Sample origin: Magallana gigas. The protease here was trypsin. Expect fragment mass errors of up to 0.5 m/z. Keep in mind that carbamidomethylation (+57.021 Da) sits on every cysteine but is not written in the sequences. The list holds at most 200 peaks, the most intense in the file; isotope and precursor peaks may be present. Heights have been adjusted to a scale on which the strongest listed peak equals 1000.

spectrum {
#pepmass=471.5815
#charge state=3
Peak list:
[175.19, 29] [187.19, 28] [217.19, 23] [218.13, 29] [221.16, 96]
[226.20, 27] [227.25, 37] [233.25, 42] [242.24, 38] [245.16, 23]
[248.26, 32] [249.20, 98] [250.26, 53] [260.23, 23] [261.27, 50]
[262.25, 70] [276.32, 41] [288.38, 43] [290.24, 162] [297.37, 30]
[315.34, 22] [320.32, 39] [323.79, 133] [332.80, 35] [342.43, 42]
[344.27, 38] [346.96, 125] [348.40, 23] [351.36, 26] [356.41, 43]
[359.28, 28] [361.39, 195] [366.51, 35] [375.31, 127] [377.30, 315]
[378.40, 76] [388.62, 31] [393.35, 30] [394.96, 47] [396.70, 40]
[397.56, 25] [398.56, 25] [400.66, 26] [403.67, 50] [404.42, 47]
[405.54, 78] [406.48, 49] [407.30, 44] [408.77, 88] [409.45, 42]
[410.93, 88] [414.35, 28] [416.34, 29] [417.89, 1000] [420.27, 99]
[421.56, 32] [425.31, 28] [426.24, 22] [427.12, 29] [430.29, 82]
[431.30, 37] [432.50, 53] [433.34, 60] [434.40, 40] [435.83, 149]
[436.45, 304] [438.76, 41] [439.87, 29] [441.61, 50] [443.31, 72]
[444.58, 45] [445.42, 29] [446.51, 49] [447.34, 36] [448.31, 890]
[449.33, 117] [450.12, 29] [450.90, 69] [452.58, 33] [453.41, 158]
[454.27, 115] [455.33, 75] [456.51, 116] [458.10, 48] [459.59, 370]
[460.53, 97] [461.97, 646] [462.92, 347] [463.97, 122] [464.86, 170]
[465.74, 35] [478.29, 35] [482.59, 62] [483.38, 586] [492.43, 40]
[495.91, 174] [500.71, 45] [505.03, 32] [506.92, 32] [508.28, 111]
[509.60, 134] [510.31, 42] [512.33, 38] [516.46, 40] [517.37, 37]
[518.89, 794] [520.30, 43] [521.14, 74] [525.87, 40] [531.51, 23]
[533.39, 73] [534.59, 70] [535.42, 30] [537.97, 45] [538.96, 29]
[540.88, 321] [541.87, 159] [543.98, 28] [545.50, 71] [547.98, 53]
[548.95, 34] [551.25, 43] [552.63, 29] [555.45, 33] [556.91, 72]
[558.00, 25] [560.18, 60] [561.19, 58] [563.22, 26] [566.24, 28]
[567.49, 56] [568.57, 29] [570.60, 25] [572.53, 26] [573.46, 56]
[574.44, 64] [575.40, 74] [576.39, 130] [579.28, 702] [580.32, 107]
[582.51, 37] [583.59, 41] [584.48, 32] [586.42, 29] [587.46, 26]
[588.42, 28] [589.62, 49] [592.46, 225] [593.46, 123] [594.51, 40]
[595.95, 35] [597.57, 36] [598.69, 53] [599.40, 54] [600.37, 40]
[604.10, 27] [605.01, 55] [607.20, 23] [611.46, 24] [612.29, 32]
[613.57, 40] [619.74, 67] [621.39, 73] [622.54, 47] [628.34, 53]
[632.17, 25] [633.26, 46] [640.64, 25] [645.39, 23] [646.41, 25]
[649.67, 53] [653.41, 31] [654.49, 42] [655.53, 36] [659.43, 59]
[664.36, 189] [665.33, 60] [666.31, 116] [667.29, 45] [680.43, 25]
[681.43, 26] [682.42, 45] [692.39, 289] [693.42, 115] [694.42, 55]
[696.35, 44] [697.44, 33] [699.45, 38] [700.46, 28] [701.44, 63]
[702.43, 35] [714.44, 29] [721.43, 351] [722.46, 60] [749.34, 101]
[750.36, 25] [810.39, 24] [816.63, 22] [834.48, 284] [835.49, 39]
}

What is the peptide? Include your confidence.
{"HIGIATAGLMADSR": "99%"}

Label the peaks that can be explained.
{"175.19": "y1", "377.30": "y3", "448.31": "y4", "579.28": "y5", "692.39": "y6", "749.34": "y7", "375.31": "y7^2", "410.93": "y8^2", "664.36": "b7", "721.43": "b8", "361.39": "b8^2", "834.48": "b9", "417.89": "b9^2", "483.38": "b10^2", "518.89": "b11^2", "576.39": "b12^2", "323.79": "b7-H2O^2", "408.77": "b9-H2O^2", "290.24": "b3-H2O or y5^2", "378.40": "y3 isotope", "449.33": "y4 isotope", "580.32": "y5 isotope", "665.33": "b7 isotope", "693.42": "y6 isotope", "722.46": "b8 isotope", "750.36": "y7 isotope", "835.49": "b9 isotope"}